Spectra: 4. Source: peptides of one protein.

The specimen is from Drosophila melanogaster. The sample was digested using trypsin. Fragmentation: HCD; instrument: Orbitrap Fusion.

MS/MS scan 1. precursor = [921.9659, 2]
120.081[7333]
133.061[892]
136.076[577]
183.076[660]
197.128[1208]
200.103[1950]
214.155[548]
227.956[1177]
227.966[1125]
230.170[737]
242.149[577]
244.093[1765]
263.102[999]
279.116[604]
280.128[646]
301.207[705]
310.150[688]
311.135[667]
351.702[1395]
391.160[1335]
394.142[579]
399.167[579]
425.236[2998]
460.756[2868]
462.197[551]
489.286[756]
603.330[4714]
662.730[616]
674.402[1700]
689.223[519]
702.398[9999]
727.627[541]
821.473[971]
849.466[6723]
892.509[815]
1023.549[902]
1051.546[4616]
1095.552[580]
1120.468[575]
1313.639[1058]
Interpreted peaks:
- 301.207: b1 +[+229.1629]-A
- 489.286: b3 +TS
- 603.330: b4 +N
- 702.398: b5 +V
- 849.466: b6 +F
- 1051.546: b8 +AM
- 1313.639: b10 +FD
- 674.402: a5
- 821.473: a6
- 1023.549: a8
- 200.103: internal QA
- 214.155: internal QI-CO
- 242.149: internal QI
- 244.093: internal DQ
- 263.102: internal FD
- 279.116: internal MF
- 391.160: internal FDQ
- 394.142: internal MFD
- 462.197: internal FDQA
- 120.081: imm. F
- 230.170: intact tag
Suggested sequence: [+229.1629]-ATSNVFAMFDQAQIA, probability 0.99

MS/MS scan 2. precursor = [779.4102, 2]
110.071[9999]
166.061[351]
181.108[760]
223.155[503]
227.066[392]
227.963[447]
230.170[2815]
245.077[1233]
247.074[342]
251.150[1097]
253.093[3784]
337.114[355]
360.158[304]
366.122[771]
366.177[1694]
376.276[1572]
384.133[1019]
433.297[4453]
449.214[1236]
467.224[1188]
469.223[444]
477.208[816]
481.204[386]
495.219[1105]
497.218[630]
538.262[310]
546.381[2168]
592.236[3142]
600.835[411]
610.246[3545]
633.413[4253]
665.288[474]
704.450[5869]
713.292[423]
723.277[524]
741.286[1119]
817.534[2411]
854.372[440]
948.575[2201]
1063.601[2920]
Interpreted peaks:
- 376.276: y1 +K[+229.1629]
- 433.297: y2 +G
- 546.381: y3 +L
- 633.413: y4 +S
- 704.450: y5 +A
- 817.534: y6 +L
- 948.575: y7 +M
- 1063.601: y8 +D
- 600.835: y9++ +H
- 245.077: b2 +ED
- 495.219: b4 +LH
- 610.246: b5 +D
- 741.286: b6 +M
- 854.372: b7 +L
- 227.066: b2-H2O
- 477.208: b4-H2O
- 592.236: b5-H2O
- 723.277: b6-H2O
- 467.224: a4
- 713.292: a6
- 223.155: internal LH-CO
- 247.074: internal DM
- 251.150: internal LH
- 253.093: internal HD
- 360.158: internal DML
- 366.177: internal DLH
- 384.133: internal HDM
- 481.204: internal DLHD
- 497.218: internal LHDM
- 110.071: imm. H
- 230.170: intact tag
Suggested sequence: EDLHDMLASLGK[+229.1629], probability 0.99

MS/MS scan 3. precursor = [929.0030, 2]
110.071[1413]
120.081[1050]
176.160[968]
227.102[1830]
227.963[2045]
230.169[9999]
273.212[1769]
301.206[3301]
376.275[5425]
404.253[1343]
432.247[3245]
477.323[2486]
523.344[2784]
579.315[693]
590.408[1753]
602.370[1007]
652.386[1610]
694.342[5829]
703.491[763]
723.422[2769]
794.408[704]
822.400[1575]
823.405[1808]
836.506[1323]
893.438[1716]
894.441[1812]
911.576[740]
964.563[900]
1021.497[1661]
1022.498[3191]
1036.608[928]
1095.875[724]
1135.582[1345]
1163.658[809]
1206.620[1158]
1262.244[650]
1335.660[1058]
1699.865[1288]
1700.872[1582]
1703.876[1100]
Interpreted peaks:
- 376.275: y1 +K[+229.1629]
- 523.344: y2 +F
- 652.386: y3 +E
- 723.422: y4 +A
- 836.506: y5 +I
- 964.563: y6 +Q
- 1163.658: y8 +QA
- 301.206: b1 +[+229.1629]-A
- 432.247: b2 +M
- 579.315: b3 +F
- 694.342: b4 +D
- 822.400: b5 +Q
- 893.438: b6 +A
- 1021.497: b7 +Q
- 273.212: a1
- 404.253: a2
- 794.408: a5
- 120.081: imm. F
- 230.169: intact tag
- 894.441: b6 13C
Suggested sequence: [+229.1629]-AMFDQAQIAEFK[+229.1629], probability 0.99

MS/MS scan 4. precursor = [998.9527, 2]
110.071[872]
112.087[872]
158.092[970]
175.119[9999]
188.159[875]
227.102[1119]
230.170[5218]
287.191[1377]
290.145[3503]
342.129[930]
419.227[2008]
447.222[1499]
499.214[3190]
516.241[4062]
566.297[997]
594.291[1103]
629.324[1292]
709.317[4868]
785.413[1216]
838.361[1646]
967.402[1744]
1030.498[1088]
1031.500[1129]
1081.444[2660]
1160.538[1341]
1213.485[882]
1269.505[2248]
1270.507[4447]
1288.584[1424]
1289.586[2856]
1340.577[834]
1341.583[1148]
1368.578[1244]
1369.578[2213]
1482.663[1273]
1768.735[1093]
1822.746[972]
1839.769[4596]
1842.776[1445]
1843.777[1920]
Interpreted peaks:
- 175.119: y1 +R
- 290.145: y2 +D
- 516.241: y4 +PE
- 629.324: y5 +L
- 785.413: y7 +GV
- 1030.498: y9 +NM
- 1288.584: y11 +EE
- 287.191: b1 +[+229.1629]-G
- 447.222: b2 +C[+57.0215]
- 594.291: b3 +F
- 709.317: b4 +D
- 838.361: b5 +E
- 967.402: b6 +E
- 1081.444: b7 +N
- 1269.505: b9 +MG
- 1368.578: b10 +V
- 158.092: y1-NH3
- 499.214: y4-NH3
- 419.227: a2
- 566.297: a3
- 1340.577: a10
- 227.102: internal PE
- 342.129: internal PED
- 112.087: imm. R-NH3
- 230.170: intact tag
- 1031.500: y9 13C
- 1341.583: a10 13C
Suggested sequence: [+229.1629]-GC[+57.0215]FDEENMGVLPEDR, probability 0.99

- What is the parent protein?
  Myosin regulatory light chain sqh (sqh, P40423).

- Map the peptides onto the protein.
  ATSNVFAMFDQAQIA (20-34), AMFDQAQIAEFK (26-37), EDLHDMLASLGK (54-65), GCFDEENMGVLPEDR (110-124).

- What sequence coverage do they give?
  45 of 174 residues; coverage 26%.